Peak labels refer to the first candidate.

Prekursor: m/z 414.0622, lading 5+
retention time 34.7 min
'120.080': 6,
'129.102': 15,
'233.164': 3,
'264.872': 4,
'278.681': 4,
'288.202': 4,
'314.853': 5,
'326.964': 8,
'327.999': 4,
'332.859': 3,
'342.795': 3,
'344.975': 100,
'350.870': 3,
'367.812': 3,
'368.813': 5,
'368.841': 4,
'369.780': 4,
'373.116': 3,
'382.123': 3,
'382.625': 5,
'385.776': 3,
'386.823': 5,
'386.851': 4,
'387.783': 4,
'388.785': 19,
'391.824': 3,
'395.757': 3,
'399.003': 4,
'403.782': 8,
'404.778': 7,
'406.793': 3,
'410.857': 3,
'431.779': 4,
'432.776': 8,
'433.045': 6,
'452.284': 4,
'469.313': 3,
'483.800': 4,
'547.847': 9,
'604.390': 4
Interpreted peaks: 120.080 [F immonium] | 288.202 [y2] | 452.284 [y11+++] | 483.800 [y8++] | 547.847 [y9++] | 604.390 [y10++]
Proposed sequence: DKRALKFIKKRVGTHIR, probability 90%
Modified residues: none
Calculated mass: 2065.2749 Da
Bond coverage: 5 of 16
Protein: Large ribosomal subunit protein eL36 (RPL36, Q9Y3U8)
Protein positions: 66-82
Observed mass: 2065.275 Da
Order not fixed by the main ion series: D1-K6, K10-H15, I16-R17

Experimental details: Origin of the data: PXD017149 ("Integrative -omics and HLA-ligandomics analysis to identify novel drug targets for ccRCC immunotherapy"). The sample material stems from Homo sapiens. HLA ligandomics of clear cell renal cell carcinoma tumors, paired non-tumor kidney tissue and benign tissues was used to find tumor-exclusive HLA-presented peptides. These were intersected with ccRCC-enriched pathway genes from transcriptomics to propose immunotherapy targets. HLA class I (W6/32) and class II (Tü39, L243) peptide complexes immunoaffinity purified from tissue; peptides analysed by reversed-phase nanoLC-MS/MS on LTQ Orbitrap, five technical replicates per sample; Proteome Discoverer search, unspecific cleavage, 5% FDR. Which protease was used? None; the peptides were measured undigested. Note that the data were acquired on LTQ Orbitrap with HCD fragmentation.